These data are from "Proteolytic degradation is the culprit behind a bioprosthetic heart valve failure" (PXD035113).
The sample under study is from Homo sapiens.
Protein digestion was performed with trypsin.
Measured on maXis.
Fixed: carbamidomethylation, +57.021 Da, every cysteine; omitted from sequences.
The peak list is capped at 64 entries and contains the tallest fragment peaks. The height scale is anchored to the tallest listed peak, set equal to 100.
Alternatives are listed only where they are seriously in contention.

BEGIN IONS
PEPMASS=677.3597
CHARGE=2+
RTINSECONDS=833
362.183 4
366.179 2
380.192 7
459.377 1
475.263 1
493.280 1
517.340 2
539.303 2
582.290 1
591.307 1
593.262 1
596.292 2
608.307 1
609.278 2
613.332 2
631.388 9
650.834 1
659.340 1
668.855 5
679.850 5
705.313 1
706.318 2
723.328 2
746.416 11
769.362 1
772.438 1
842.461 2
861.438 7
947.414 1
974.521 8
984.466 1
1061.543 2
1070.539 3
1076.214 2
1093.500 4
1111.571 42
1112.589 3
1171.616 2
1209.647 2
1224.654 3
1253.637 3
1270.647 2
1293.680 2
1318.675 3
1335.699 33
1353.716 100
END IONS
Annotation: 517.340 y4; 631.388 y5; 746.416 y6; 861.438 y7; 974.521 y8; 1111.571 y9; 1224.654 y10; 380.192 b3; 493.280 b4; 608.307 b5; 723.328 b6; 362.183 b3-18; 475.263 b4-18; 705.313 b6-18; 706.318 b6-17; 1061.543 b9-17; 668.855 p-17^2+; 1353.716 p
Peptide call: ELHLDN(+0.98)NKLTR, confident, 99%
Formula: C57H96N18O20
Error: +0.0 ppm
Explained intensity: 71%
Bond coverage: 7 of 10
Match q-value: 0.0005
Organism: Homo sapiens
Order not shown by the fragments: K8-R11